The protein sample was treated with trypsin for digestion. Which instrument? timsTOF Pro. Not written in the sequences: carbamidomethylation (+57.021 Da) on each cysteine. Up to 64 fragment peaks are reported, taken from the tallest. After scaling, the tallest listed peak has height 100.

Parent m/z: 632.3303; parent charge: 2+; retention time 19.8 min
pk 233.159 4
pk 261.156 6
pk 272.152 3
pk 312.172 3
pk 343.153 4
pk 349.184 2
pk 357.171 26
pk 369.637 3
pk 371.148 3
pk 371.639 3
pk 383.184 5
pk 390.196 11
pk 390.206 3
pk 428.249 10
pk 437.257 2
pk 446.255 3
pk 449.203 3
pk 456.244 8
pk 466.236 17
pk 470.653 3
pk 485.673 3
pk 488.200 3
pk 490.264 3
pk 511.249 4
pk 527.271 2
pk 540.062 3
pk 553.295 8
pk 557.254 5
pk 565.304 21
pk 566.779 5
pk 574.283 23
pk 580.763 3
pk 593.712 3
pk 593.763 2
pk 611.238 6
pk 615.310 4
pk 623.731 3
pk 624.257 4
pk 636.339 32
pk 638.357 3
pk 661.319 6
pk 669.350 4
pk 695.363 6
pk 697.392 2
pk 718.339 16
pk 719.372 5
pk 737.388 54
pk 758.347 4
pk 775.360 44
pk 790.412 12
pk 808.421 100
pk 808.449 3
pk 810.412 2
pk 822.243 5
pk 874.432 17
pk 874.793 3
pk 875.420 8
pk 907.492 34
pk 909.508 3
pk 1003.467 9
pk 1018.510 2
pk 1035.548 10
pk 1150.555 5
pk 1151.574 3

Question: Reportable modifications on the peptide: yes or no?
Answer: The answer is no.

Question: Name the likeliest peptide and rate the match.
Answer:
1) LDQVATAVYQR - 99%

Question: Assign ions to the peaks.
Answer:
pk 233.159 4 none
pk 261.156 6 none
pk 272.152 3 none
pk 312.172 3 none
pk 343.153 4 none
pk 349.184 2 none
pk 357.171 26 b3
pk 369.637 3 none
pk 371.148 3 none
pk 371.639 3 none
pk 383.184 5 none
pk 390.196 11 none
pk 390.206 3 none
pk 428.249 10 a4
pk 437.257 2 none
pk 446.255 3 none
pk 449.203 3 none
pk 456.244 8 b4
pk 466.236 17 y3
pk 470.653 3 none
pk 485.673 3 none
pk 488.200 3 none
pk 490.264 3 none
pk 511.249 4 none
pk 527.271 2 none
pk 540.062 3 none
pk 553.295 8 none
pk 557.254 5 none
pk 565.304 21 y4
pk 566.779 5 y10-H2O++
pk 574.283 23 none
pk 580.763 3 none
pk 593.712 3 none
pk 593.763 2 none
pk 611.238 6 none
pk 615.310 4 none
pk 623.731 3 none
pk 624.257 4 none
pk 636.339 32 y5
pk 638.357 3 none
pk 661.319 6 none
pk 669.350 4 none
pk 695.363 6 none
pk 697.392 2 none
pk 718.339 16 none
pk 719.372 5 y6-H2O
pk 737.388 54 y6
pk 758.347 4 none
pk 775.360 44 none
pk 790.412 12 y7-H2O
pk 808.421 100 y7
pk 808.449 3 none
pk 810.412 2 none
pk 822.243 5 none
pk 874.432 17 none
pk 874.793 3 none
pk 875.420 8 none
pk 907.492 34 y8
pk 909.508 3 none
pk 1003.467 9 none
pk 1018.510 2 none
pk 1035.548 10 y9
pk 1150.555 5 none
pk 1151.574 3 none
Likely interfering peptide: LFEVGGSPSNTR (2+), giving b2 261.156, b3 390.196, y3 390.206, y6 661.319, y7 718.339, y8 775.360, y9 874.432, y10 1003.467